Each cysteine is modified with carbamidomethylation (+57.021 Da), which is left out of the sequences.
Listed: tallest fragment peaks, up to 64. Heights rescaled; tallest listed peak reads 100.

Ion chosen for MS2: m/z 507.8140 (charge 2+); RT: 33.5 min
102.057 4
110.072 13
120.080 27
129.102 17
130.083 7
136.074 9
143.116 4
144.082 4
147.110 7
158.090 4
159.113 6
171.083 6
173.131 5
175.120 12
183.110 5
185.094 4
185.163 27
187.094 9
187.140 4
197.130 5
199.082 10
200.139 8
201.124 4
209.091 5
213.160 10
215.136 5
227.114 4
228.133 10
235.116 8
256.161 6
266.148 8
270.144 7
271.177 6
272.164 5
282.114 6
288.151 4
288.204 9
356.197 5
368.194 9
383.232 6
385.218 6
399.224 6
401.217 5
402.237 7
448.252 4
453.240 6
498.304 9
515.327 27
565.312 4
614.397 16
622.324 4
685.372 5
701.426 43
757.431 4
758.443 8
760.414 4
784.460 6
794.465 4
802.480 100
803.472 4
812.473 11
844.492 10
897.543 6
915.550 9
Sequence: VLTSVLNIR
Match probability: 0.90
PTMs: none
Intensity explained: 50%
Bond coverage: 7 of 8
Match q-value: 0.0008
Organism: Oryctolagus cuniculus
Peak identities: y(1)-NH3 at 158.090, y(1) at 175.120, a(2) at 185.163, internal LN-CO at 200.139, b(2) at 213.160, internal LN at 228.133, y(2)-NH3 at 271.177, y(2) at 288.204, b(4)-H2O at 383.232, y(3)-NH3 at 385.218, y(4)-NH3 at 498.304, y(4) at 515.327, y(5) at 614.397, y(6) at 701.426, y(7)-H2O at 784.460, y(7) at 802.480, y(8)-H2O at 897.543, y(8) at 915.550

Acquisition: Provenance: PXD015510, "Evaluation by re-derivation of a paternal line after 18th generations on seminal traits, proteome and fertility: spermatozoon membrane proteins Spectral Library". The sample analysed here came from Oryctolagus cuniculus cuniculus. Proteins were digested with trypsin. Instrument = TripleTOF 5600.